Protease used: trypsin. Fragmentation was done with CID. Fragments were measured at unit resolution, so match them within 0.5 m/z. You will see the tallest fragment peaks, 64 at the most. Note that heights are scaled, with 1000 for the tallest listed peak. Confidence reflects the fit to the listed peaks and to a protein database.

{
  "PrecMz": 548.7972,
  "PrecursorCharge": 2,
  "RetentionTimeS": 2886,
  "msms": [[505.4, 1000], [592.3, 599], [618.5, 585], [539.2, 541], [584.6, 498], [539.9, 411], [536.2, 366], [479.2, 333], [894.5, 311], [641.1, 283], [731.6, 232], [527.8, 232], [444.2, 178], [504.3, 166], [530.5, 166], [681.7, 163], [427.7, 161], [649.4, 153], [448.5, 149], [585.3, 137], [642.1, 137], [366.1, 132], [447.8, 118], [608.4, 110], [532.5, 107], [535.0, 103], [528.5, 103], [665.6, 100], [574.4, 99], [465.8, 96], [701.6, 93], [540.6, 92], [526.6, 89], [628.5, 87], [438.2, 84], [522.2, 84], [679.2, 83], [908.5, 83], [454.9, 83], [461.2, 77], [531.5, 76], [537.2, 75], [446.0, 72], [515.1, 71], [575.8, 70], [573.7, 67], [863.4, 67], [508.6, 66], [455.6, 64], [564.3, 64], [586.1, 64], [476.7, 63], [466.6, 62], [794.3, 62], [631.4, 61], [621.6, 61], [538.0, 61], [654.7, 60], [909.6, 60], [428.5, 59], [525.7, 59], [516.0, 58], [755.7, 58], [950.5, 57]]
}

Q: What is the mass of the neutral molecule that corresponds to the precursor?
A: Applying (m/z − 1.00728) × 2 yields 1095.580 Da.

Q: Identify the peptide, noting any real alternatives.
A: SDYLIGTISK (confident)

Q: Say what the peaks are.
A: 366.1 [b3], 447.8 [y8^2+], 448.5 [y4], 461.2 [b4-18], 479.2 [b4], 505.4 [y5], 539.9 [prec-18^2+], 564.3 [a5], 574.4 [b5-18], 592.3 [b5], 618.5 [y6], 631.4 [b6-18], 649.4 [b6], 731.6 [y7], 863.4 [b8], 894.5 [y8], 950.5 [b9]

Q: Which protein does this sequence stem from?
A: Dynein heavy chain 5, axonemal (CGI_10010994, K1QHI6), residues 2540 to 2549.

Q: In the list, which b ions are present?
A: b3, b4, b5, b6, b8 and b9.